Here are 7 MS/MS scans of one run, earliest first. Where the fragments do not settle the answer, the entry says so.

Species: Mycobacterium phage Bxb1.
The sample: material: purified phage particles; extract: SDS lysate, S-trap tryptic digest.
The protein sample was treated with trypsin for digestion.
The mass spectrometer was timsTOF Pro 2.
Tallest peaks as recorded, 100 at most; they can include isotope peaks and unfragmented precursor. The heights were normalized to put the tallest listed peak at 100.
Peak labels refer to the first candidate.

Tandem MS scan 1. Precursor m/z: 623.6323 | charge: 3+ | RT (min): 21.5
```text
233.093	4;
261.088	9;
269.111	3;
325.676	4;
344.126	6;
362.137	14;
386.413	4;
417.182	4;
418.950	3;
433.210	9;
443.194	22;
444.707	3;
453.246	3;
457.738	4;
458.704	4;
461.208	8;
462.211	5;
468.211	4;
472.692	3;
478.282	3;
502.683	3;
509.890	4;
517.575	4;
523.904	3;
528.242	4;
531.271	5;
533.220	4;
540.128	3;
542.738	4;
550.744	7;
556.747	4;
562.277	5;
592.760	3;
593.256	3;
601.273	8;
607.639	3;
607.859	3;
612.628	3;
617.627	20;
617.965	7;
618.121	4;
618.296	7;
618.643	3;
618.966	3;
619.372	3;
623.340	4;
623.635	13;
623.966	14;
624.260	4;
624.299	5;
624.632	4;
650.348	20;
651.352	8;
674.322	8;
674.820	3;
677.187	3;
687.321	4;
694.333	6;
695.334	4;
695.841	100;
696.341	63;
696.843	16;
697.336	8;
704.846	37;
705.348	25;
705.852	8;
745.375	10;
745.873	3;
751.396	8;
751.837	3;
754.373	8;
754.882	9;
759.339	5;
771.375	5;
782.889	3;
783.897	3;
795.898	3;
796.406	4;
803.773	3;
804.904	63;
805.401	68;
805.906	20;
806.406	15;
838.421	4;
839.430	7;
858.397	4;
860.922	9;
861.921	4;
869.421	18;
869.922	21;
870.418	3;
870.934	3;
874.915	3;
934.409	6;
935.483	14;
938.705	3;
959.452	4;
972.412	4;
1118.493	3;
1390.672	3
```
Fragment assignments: {"650.35": "y6", "325.68": "y6^2", "751.40": "y7 +T", "838.42": "y8 +S", "935.48": "y9 +P", "704.85": "y12^2 +W(ox)RD", "754.37": "y13^2 +V", "804.90": "y14^2 +T", "869.42": "y15^2 +E", "261.09": "b2 +ME", "362.14": "b3 +T", "461.21": "b4 +V", "934.41": "b7 +W(ox)RD", "1118.49": "b9 +PS", "1390.67": "y12-H2O", "695.84": "y12-H2O^2", "745.38": "y13-H2O^2", "795.90": "y14-H2O^2", "860.92": "y15-NH3^2", "344.13": "b3-H2O", "443.19": "b4-H2O", "458.70": "b7-H2O^2", "550.74": "b9-H2O^2", "601.27": "b10-H2O^2", "233.09": "a2", "433.21": "a4", "617.63": "precursor-H2O^3", "623.64": "precursor^3", "462.21": "b4 M+1", "617.97": "precursor-H2O^3 M+1", "618.30": "precursor-H2O^3 M+2", "623.97": "precursor^3 M+1", "624.30": "precursor^3 M+2", "624.63": "precursor^3 M+3", "651.35": "y6 M+1", "696.34": "y12-H2O^2 M+1", "696.84": "y12-H2O^2 M+2", "705.35": "y12^2 M+1", "705.85": "y12^2 M+2", "745.87": "y13-H2O^2 M+1", "796.41": "y14-H2O^2 M+1", "805.40": "y14^2 M+1", "805.91": "y14^2 M+2", "806.41": "y14^2 M+3", "869.92": "y15^2 M+1", "870.42": "y15^2 M+2"}
Best match: METVW(ox)RDPSTPTYAAK
Assignment confidence: 0.99
Runners-up: nothing close
Modifications: oxidation on W5 | Theoretical neutral mass: 1867.8774 Da | Precursor neutral mass: 1867.875 Da

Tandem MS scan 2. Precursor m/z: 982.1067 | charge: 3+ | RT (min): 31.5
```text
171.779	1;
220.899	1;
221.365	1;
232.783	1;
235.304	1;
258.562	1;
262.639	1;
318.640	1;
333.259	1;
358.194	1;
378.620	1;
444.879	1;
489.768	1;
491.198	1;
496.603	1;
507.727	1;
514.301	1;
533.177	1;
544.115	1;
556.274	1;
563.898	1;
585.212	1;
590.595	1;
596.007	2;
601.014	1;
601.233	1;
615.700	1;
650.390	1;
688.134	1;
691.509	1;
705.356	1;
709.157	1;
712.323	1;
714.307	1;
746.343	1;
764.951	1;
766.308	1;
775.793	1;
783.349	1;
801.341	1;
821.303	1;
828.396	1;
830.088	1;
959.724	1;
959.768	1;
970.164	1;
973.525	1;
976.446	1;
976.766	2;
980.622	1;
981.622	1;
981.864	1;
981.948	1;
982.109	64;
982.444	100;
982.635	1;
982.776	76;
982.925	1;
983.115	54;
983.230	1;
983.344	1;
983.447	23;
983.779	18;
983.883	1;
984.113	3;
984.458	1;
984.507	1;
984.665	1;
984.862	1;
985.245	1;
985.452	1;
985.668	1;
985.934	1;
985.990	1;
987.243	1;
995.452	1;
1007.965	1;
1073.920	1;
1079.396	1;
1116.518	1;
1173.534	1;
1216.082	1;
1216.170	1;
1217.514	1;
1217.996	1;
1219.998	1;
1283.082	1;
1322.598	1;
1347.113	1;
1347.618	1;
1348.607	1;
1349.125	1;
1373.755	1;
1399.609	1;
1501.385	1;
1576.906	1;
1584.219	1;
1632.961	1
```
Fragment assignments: {"514.30": "y4", "1007.97": "y17^2", "1347.11": "y23^2", "601.23": "b5", "714.31": "b6 +L", "801.34": "b7 +S", "1399.61": "b24^2", "783.35": "b7-H2O", "985.93": "b17-H2O^2", "976.45": "precursor-NH3^3", "982.11": "precursor^3", "982.44": "precursor^3 M+1", "982.78": "precursor^3 M+2", "983.12": "precursor^3 M+3", "1347.62": "y23^2 M+1"}
Best match: NHEGYLSETDGNYTYMLQAQDPNRK
Assignment confidence: 0.90
Runners-up: nothing close
Modifications: none | Theoretical neutral mass: 2943.3093 Da | Precursor neutral mass: 2943.298 Da

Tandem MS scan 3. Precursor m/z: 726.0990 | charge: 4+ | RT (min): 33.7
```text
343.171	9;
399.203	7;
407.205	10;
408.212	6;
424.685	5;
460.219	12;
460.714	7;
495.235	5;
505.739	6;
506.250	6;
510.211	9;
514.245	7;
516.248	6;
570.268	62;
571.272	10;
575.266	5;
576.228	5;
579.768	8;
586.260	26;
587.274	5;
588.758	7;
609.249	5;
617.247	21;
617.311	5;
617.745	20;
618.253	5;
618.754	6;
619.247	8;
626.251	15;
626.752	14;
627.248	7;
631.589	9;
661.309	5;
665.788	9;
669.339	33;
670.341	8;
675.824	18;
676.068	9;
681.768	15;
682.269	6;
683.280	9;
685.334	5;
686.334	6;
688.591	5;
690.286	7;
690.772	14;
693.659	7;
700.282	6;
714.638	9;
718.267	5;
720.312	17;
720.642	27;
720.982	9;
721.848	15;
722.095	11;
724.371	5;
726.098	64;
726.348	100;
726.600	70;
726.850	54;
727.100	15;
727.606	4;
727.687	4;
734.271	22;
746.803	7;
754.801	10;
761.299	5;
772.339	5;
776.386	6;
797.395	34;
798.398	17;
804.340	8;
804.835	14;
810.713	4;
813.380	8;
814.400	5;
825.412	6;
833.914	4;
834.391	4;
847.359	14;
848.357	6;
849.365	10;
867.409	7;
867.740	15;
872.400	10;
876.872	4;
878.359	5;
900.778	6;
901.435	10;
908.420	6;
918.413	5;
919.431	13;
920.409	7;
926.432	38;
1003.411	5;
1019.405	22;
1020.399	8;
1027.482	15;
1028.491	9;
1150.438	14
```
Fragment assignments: {"724.37": "y6", "825.41": "y7 +T", "506.25": "y8^2 +W", "867.41": "y23^3", "776.39": "b15^2", "833.91": "b16^2 +D", "721.85": "precursor-NH3^4", "726.10": "precursor^4", "722.10": "precursor-NH3^4 M+1", "726.35": "precursor^4 M+1", "726.60": "precursor^4 M+2", "726.85": "precursor^4 M+3", "867.74": "y23^3 M+1"}
Best match: TTVTATVHDISGRPDDSHWTFSSDLR
Assignment confidence: 0.60
Runners-up: another sequence or form (0.40)
Precursor neutral mass: 2900.367 Da
Likely interfering peptide: RAEM(ox)DDIGDMTEQVYTMR [z=3] - y3 407.21, y4 570.27, b5 619.25, y5 669.34, y6 797.40, b7 847.36

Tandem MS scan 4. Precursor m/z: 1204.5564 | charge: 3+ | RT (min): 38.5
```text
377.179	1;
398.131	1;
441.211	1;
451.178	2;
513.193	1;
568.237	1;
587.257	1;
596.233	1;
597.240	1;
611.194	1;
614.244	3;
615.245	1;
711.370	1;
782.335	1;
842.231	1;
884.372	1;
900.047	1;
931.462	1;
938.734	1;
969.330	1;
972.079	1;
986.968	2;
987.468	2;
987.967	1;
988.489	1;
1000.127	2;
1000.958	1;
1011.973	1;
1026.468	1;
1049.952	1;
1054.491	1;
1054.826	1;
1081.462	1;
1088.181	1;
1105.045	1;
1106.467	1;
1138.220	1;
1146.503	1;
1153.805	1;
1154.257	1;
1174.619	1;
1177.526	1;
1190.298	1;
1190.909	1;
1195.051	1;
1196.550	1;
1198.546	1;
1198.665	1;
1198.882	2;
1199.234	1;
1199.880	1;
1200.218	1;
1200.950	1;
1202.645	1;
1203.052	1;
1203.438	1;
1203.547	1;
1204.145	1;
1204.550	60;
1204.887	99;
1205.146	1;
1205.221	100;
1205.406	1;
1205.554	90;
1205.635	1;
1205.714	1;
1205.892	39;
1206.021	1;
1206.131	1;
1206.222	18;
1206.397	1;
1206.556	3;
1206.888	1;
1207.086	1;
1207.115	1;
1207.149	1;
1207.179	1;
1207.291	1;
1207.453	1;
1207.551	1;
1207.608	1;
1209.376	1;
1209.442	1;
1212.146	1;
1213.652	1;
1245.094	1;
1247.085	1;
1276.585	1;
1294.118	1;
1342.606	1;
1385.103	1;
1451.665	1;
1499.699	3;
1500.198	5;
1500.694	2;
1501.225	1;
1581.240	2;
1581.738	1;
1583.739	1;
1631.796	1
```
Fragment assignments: {"931.46": "y8", "986.97": "y17^2", "1195.05": "y21^2", "1294.12": "y23^2 +VV", "1499.70": "y27^2", "1581.24": "y28^2 +Y", "1088.18": "y29^3 +T", "451.18": "b4", "614.24": "b5 +Y", "782.34": "b7 +PA", "1276.59": "b23^2", "1342.61": "y24-NH3^2", "596.23": "b5-H2O", "1106.47": "b10-H2O", "1198.55": "precursor-H2O^3", "1204.55": "precursor^3", "615.25": "b5 M+1", "987.47": "y17^2 M+1", "987.97": "y17^2 M+2", "1198.88": "precursor-H2O^3 M+1", "1204.89": "precursor^3 M+1", "1205.22": "precursor^3 M+2", "1205.55": "precursor^3 M+3", "1500.20": "y27^2 M+1", "1500.69": "y27^2 M+2", "1581.74": "y28^2 M+1"}
Best match: EGYTYPAENVVVDSDPREEQVSSESGSPIWER
Assignment confidence: 0.90
Runners-up: nothing close
Modifications: none | Theoretical neutral mass: 3610.6336 Da | Precursor neutral mass: 3610.647 Da

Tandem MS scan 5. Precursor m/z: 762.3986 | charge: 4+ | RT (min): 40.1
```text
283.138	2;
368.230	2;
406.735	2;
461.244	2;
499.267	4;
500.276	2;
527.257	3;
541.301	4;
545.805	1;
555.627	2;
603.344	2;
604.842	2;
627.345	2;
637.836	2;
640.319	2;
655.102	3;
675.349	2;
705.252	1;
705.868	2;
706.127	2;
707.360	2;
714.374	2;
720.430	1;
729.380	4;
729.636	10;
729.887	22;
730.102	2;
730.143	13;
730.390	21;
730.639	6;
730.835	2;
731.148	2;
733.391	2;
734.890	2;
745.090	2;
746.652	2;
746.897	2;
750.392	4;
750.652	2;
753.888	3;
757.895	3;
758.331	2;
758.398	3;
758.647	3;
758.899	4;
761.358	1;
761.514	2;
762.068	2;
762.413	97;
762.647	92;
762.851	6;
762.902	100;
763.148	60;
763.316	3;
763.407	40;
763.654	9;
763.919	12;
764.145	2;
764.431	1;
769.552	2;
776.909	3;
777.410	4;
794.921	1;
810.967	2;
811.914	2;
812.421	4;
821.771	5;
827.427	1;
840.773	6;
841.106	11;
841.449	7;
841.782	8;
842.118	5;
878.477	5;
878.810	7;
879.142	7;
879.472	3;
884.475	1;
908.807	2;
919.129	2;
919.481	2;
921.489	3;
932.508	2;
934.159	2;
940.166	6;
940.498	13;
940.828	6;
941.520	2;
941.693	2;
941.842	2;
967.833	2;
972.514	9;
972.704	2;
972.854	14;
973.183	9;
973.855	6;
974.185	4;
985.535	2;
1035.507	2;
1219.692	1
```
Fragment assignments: {"707.36": "y7", "1035.51": "y10 +DGR", "776.91": "y14^2", "821.77": "y22^3", "840.77": "y23^3 +G", "878.48": "y24^3 +I", "940.17": "y26^3 +GQ", "972.51": "y27^3 +P", "729.64": "y27^4", "527.26": "b5", "811.91": "b15^2", "675.35": "b13-NH3^2", "499.27": "a5", "757.90": "precursor-H2O^4", "283.14": "PGQ internal", "729.89": "y27^4 M+1", "730.14": "y27^4 M+2", "730.39": "y27^4 M+3", "777.41": "y14^2 M+1", "812.42": "b15^2 M+1", "841.11": "y23^3 M+1", "878.81": "y24^3 M+1", "879.14": "y24^3 M+2", "879.47": "y24^3 M+3", "940.50": "y26^3 M+1", "940.83": "y26^3 M+2", "972.85": "y27^3 M+1", "973.18": "y27^3 M+2"}
Best match: MPGQIGGLRVEEVQQIYIDGRPTGGTFK
Assignment confidence: 0.90
Runners-up: nothing close
Modifications: none | Theoretical neutral mass: 3045.5706 Da | Precursor neutral mass: 3045.565 Da

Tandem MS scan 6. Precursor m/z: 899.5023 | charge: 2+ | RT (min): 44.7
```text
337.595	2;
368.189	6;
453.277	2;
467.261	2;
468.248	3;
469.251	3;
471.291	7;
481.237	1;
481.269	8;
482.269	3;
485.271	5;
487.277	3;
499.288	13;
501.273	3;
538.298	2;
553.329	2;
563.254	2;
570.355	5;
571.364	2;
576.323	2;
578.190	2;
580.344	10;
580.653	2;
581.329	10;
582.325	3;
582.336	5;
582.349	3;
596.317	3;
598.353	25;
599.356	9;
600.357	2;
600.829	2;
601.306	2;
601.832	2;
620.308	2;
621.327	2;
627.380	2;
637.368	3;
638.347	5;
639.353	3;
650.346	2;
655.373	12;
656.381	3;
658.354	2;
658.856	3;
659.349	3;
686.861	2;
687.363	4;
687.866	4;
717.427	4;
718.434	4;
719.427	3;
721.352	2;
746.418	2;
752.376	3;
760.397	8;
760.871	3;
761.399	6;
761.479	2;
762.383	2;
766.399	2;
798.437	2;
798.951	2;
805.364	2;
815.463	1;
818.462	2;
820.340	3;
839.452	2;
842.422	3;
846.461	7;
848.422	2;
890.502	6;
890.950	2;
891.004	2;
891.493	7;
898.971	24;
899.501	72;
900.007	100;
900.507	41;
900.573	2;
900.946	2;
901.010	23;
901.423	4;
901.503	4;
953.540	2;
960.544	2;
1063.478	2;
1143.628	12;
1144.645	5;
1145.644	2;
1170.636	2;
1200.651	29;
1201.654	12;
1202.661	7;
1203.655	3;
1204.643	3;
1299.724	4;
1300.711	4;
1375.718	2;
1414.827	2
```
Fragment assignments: {"846.46": "y8", "1143.63": "y11 +PSL", "1200.65": "y12 +G", "600.83": "y12^2", "1299.72": "y13 +V", "499.29": "b5", "598.35": "b6 +V", "655.37": "b7 +G", "839.45": "b9 +PS", "368.19": "b4-H2O", "481.27": "b5-H2O", "580.34": "b6-H2O", "581.33": "b6-NH3", "637.37": "b7-H2O", "638.35": "b7-NH3", "471.29": "a5", "570.36": "a6", "627.38": "a7", "890.50": "precursor-H2O^2", "899.50": "precursor^2", "482.27": "b5-H2O M+1", "582.34": "b6-NH3 M+1", "599.36": "b6 M+1", "600.36": "b6 M+2", "639.35": "b7-NH3 M+1", "656.38": "b7 M+1", "891.00": "precursor-H2O^2 M+1", "900.01": "precursor^2 M+1", "900.51": "precursor^2 M+2", "901.01": "precursor^2 M+3", "1201.65": "y12 M+1", "1202.66": "y12 M+2", "1203.66": "y12 M+3"}
Best match: LGNTLVGPSLTGIETVAR
Assignment confidence: 0.90
Runners-up: nothing close
Modifications: none | Theoretical neutral mass: 1796.9996 Da | Precursor neutral mass: 1796.990 Da

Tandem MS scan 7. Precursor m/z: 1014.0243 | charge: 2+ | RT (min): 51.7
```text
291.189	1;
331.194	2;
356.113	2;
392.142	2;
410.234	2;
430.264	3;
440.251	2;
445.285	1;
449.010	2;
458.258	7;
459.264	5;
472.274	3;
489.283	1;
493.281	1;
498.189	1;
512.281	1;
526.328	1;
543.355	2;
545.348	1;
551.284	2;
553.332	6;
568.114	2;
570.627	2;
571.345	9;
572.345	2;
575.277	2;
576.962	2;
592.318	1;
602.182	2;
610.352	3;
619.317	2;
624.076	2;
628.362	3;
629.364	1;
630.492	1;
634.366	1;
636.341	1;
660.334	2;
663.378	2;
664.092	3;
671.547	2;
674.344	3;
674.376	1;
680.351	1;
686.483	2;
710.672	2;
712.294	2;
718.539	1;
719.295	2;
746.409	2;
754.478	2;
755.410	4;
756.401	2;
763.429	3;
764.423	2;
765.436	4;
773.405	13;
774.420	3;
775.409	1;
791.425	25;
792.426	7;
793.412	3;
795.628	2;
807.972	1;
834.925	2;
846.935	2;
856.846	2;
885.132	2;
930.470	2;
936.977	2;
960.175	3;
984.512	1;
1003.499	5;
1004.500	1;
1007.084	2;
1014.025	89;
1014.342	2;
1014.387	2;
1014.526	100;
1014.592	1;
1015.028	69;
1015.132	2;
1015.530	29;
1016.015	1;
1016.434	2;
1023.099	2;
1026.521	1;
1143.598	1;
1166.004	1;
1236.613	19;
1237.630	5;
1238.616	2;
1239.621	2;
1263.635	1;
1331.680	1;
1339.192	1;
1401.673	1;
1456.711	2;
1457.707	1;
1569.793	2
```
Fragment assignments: {"663.38": "y5", "764.42": "y6 +T", "1236.61": "y10", "1456.71": "y12 +GY", "1569.79": "y13 +L", "834.93": "y14^2 +V", "458.26": "b5", "571.35": "b6 +L", "628.36": "b7 +G", "791.43": "b8 +Y", "1003.50": "b10 +PD", "1263.64": "b12 +PY", "746.41": "y6-H2O", "440.25": "b5-H2O", "553.33": "b6-H2O", "610.35": "b7-H2O", "773.41": "b8-H2O", "430.26": "a5", "763.43": "a8", "1014.03": "precursor^2", "459.26": "b5 M+1", "572.35": "b6 M+1", "629.36": "b7 M+1", "792.43": "b8 M+1", "1004.50": "b10 M+1", "1014.53": "precursor^2 M+1", "1015.03": "precursor^2 M+2", "1015.53": "precursor^2 M+3", "1457.71": "y12 M+1"}
Best match: VGTTVLGYPDPYTIFVER
Assignment confidence: 0.99
Runners-up: nothing close
Modifications: none | Theoretical neutral mass: 2026.0411 Da | Precursor neutral mass: 2026.034 Da